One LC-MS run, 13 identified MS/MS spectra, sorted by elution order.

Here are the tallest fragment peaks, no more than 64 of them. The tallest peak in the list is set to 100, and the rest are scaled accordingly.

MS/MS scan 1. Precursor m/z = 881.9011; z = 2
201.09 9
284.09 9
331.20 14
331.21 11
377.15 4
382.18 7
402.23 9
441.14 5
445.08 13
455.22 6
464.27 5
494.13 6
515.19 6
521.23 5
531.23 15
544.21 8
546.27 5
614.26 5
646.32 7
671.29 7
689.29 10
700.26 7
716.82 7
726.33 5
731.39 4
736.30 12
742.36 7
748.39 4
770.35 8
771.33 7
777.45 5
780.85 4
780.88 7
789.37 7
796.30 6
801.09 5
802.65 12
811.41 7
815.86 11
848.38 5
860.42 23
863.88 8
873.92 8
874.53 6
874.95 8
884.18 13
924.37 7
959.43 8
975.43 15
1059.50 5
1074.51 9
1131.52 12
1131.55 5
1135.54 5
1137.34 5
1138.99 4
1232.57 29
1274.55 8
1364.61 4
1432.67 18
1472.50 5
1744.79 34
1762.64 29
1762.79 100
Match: MAQAETGADNQESVPSK
Assignment confidence: 90%
Next best: none
Mods: none
Precursor mass error: +2.1 ppm
Cleavages seen: 6 of 16
From protein: E3 UFM1-protein ligase 1 homolog (LOC107785453, A0AC58RZL5)
Marked peaks:
y3	331.20
y10	1074.51
y11	1131.52
y12	1232.57
y14	1432.67
y14²⁺	716.82
y15²⁺	780.85
b5	531.23
b7	689.29
b6-H2O	614.26
b7-H2O	671.29
precursor	1762.79

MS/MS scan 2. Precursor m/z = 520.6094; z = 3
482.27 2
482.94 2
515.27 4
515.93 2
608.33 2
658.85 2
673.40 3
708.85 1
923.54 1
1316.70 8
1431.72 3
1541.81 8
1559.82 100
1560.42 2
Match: DKTYEHIQELRK
Assignment confidence: 90%
Next best: none
Mods: none
Precursor mass error: -2.6 ppm
Cleavages seen: 5 of 11
Marked peaks:
y5	673.40
y7	923.54
y9²⁺	608.33
y10	1316.70
y10²⁺	658.85
y11³⁺	482.27
precursor	1559.82

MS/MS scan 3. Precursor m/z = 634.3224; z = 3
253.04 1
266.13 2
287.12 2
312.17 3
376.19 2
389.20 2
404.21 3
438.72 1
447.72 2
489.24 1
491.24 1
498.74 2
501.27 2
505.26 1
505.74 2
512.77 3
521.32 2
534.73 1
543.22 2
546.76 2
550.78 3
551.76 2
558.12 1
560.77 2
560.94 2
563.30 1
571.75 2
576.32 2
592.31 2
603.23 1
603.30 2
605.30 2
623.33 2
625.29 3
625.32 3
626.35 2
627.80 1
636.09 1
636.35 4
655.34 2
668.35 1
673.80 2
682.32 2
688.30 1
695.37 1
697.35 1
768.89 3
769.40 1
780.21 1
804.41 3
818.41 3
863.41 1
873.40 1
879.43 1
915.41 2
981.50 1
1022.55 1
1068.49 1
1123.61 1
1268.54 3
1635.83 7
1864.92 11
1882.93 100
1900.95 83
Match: QHVSGLQEKEEDAFKR
Assignment confidence: 90%
Next best: none
Mods: none
Precursor mass error: +0.8 ppm
Cleavages seen: 6 of 15
Marked peaks:
y4	521.32
y5	636.35
y7²⁺	447.72
y13²⁺	768.89
y14	1635.83
y14²⁺	818.41
b2	266.13
b8	879.43
y7-H2O²⁺	438.72
b5-H2O	491.24
b6-NH3	605.30
b12-NH3²⁺	682.32
precursor	1900.95

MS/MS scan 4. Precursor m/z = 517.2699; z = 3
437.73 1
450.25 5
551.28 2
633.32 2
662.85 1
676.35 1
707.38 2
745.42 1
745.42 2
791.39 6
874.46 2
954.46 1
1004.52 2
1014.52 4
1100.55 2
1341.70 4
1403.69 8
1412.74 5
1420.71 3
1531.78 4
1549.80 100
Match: HAQLPEEARELEK
Assignment confidence: 99%
Next best: none
Mods: none
Precursor mass error: -1.1 ppm
Cleavages seen: 6 of 12
Marked peaks:
y6	745.42
y7	874.46
y7²⁺	437.73
y9	1100.55
y11	1341.70
y12	1412.74
b4	450.25
b6	676.35
b12	1403.69
y11-NH3²⁺	662.85
b9-H2O	1014.52
precursor	1549.80

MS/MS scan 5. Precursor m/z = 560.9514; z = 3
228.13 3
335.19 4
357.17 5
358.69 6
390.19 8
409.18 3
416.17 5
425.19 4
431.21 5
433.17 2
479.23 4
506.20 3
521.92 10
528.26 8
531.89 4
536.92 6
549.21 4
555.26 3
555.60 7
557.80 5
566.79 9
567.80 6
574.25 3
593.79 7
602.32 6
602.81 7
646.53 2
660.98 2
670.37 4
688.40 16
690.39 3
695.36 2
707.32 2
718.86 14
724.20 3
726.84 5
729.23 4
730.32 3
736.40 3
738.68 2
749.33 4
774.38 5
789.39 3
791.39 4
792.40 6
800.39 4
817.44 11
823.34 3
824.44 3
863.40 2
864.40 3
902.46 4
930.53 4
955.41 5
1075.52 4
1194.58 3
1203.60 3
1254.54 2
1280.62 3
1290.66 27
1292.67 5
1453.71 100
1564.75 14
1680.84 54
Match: VQYSASDIEGKLENK
Assignment confidence: 99%
Next best: none
Mods: none
Precursor mass error: -2.5 ppm
Cleavages seen: 9 of 14
Marked peaks:
y3	390.19
y6	688.40
y7	817.44
y8	930.53
y10²⁺	566.79
y11	1203.60
y11²⁺	602.32
y12	1290.66
y13	1453.71
y14²⁺	791.39
b2	228.13
b8	864.40
y10-H2O²⁺	557.80
y11-NH3²⁺	593.79
y14-NH3	1564.75
precursor	1680.84

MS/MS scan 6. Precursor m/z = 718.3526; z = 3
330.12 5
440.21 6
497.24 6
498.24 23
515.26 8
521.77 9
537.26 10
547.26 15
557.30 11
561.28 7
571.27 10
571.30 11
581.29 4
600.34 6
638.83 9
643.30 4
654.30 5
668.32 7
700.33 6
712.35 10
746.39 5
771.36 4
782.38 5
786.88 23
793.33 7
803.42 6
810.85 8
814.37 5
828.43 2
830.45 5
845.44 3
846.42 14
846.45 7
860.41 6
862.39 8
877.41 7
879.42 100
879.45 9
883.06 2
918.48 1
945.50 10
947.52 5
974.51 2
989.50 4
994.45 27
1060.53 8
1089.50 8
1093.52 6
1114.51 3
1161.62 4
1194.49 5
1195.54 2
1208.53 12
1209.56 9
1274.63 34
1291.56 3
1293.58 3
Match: GKPDYLATVDVDPNSPSYSK
Assignment confidence: 90%
Next best: none
Mods: none
Precursor mass error: +1.6 ppm
Cleavages seen: 9 of 19
Marked peaks:
y5	581.29
y6	668.32
y7	782.38
y8	879.42
y8²⁺	440.21
y9	994.45
y10	1093.52
y10²⁺	547.26
y11	1208.53
y12²⁺	654.30
b5	561.28
b8	846.42
b9	945.50
b10	1060.53
b12	1274.63
b15²⁺	786.88
y8-NH3	862.39
b8-H2O	828.43
b10-H2O²⁺	521.77
b11-H2O²⁺	571.30
precursor-H2O³⁺	712.35

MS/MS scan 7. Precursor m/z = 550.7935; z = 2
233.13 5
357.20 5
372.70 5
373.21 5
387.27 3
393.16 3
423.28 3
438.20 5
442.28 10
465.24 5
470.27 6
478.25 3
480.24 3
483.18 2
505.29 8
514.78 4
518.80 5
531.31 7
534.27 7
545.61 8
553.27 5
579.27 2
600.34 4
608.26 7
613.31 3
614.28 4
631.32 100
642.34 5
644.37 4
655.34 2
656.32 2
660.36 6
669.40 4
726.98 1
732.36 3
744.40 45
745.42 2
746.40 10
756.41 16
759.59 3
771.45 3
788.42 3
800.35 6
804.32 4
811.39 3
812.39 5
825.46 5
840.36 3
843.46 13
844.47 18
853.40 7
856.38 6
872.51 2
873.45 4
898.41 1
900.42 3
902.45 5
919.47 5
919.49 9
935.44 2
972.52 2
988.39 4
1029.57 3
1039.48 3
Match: AWVLPGQSSR
Assignment confidence: 99%
Next best: none
Mods: none
Precursor mass error: -4.5 ppm
Cleavages seen: 5 of 9
From protein: Flotillin-like (LOC107795371, A0A1S4AA23)
Marked peaks:
y5	534.27
y6	631.32
y7	744.40
y7²⁺	372.70
y8	843.46
y9	1029.57
b3	357.20
b4	470.27
y6-H2O	613.31
y6-NH3	614.28
y8-H2O	825.46
a4	442.28

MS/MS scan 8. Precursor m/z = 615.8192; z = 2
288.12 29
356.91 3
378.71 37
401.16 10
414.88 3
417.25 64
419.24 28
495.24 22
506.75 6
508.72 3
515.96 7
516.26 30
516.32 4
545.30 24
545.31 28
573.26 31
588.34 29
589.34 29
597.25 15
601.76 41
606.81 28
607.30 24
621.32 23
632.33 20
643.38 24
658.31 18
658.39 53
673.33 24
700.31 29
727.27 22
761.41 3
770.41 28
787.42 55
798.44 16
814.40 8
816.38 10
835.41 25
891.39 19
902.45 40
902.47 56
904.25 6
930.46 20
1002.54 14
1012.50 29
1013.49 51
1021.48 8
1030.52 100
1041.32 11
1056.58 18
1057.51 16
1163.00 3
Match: SLQDELQLER
Assignment confidence: 99%
Next best: none
Mods: none
Precursor mass error: -1.1 ppm
Cleavages seen: 6 of 9
Marked peaks:
y3	417.25
y4	545.30
y5	658.39
y6	787.42
y7	902.45
y8	1030.52
b5	573.26
b7	814.40
y6-NH3	770.41
y8-H2O	1012.50
y8-NH3	1013.49
y8-H2O²⁺	506.75
precursor-H2O²⁺	606.81
precursor-NH3²⁺	607.30

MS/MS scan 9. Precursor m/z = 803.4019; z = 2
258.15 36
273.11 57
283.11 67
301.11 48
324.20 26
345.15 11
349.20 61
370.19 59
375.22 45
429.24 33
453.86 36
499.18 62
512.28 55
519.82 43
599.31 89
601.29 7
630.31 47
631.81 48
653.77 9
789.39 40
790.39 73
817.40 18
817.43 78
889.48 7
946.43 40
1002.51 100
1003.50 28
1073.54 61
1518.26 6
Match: FSQGLANAFASHVEK
Assignment confidence: 90%
Next best: none
Mods: none
Precursor mass error: -3.4 ppm
Cleavages seen: 6 of 14
Marked peaks:
y3	375.22
y4	512.28
y5	599.31
y7	817.43
y9	1002.51
y10	1073.54
b8	789.39
y2-H2O	258.15
b3-H2O	345.15

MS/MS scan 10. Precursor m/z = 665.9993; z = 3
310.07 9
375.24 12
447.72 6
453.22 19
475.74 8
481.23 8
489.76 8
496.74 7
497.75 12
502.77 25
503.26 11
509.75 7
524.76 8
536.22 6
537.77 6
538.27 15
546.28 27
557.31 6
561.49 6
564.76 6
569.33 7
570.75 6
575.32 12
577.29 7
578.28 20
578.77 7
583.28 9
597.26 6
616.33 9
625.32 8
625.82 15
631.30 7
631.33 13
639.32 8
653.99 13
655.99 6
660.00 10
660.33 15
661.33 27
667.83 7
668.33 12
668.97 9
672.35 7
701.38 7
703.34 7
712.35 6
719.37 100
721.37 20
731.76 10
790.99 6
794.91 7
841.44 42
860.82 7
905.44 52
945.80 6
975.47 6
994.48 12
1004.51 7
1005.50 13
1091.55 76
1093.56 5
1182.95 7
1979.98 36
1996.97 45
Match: ALRLDTGNYSWGSEAVTR
Assignment confidence: 90%
Next best: none
Mods: none
Precursor mass error: -2.5 ppm
Cleavages seen: 8 of 17
Marked peaks:
y3	375.24
y5	575.32
y7	719.37
y8	905.44
y8²⁺	453.22
y9²⁺	496.74
y10²⁺	578.28
b5	569.33
b8	841.44
b9	1004.51
b9²⁺	502.77
b10	1091.55
b10²⁺	546.28
b11²⁺	639.32
b12²⁺	667.83
y5-H2O	557.31
y9-NH3	975.47
b10-NH3²⁺	537.77
precursor-H2O³⁺	660.00
precursor-NH3³⁺	660.33

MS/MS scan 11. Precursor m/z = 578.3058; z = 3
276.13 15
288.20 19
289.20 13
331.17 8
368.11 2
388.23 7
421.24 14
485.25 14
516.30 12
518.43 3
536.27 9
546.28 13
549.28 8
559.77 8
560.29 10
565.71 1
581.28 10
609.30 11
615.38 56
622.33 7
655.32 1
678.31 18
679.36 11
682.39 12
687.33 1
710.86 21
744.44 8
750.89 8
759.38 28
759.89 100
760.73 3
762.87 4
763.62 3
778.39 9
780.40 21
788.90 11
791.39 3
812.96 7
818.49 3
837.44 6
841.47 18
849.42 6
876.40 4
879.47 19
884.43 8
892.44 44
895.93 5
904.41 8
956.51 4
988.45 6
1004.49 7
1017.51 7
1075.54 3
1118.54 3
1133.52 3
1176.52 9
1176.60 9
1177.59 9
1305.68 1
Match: TLVDKGYDPEVIDIR
Assignment confidence: 99%
Next best: none
Mods: none
Precursor mass error: -5.0 ppm
Cleavages seen: 9 of 14
Marked peaks:
y2	288.20
y5	615.38
y6	744.44
y7	841.47
y7²⁺	421.24
y8	956.51
y9²⁺	560.29
y10	1176.60
y13²⁺	759.89
b8	892.44
b10	1118.54
b10²⁺	559.77
b11²⁺	609.30
y13-H2O²⁺	750.89
y10+i	1177.59

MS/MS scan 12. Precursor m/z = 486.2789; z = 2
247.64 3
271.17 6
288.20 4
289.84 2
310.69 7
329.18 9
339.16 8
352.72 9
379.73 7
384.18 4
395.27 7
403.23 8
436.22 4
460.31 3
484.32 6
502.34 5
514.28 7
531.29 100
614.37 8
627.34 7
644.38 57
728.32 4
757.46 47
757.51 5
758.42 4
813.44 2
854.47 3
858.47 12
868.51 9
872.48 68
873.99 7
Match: VDLIQDLR
Assignment confidence: 99%
Next best: none
Mods: none
Precursor mass error: -1.5 ppm
Cleavages seen: 6 of 7
Marked peaks:
y2	288.20
y3	403.23
y4	531.29
y5	644.38
y6	757.46
y7	872.48
y2-NH3	271.17
y5-NH3	627.34
y7-H2O	854.47

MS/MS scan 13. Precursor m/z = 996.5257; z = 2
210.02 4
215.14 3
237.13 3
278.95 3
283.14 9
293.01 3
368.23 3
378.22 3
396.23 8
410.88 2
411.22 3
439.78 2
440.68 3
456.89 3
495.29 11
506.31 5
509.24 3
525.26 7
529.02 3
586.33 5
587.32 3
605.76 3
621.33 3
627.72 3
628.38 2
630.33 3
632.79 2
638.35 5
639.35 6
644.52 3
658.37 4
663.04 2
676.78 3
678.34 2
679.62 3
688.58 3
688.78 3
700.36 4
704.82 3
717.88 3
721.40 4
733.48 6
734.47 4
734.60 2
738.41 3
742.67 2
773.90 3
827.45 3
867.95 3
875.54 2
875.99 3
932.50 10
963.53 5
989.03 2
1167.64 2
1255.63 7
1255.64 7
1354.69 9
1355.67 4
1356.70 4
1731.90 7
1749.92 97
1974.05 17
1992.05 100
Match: EIPANIVYEDDKVLAFR
Assignment confidence: 95%
Next best: none
Mods: none
Precursor mass error: +0.2 ppm
Cleavages seen: 8 of 16
Marked peaks:
y4	506.31
y6	733.48
y8	963.53
y10	1255.63
y11	1354.69
y15	1749.92
b4	411.22
b5	525.26
b6	638.35
y15-H2O	1731.90
b6-NH3	621.33
a2	215.14
precursor	1992.05
internal PAN	283.14
internal IPAN	396.23
internal PANIV	495.29

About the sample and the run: The material is from Nicotiana benthamiana. Sample details: material: leaf; treatment: TurboID-EYFP-p14 (bait); extract: streptavidin enrichment of biotinylated proteins; dose: 200 µM biotin; time: 40 h post-infiltration plus 6 h biotin; method: timsTOF Pro 2, DDA. Proteolytic enzyme: trypsin.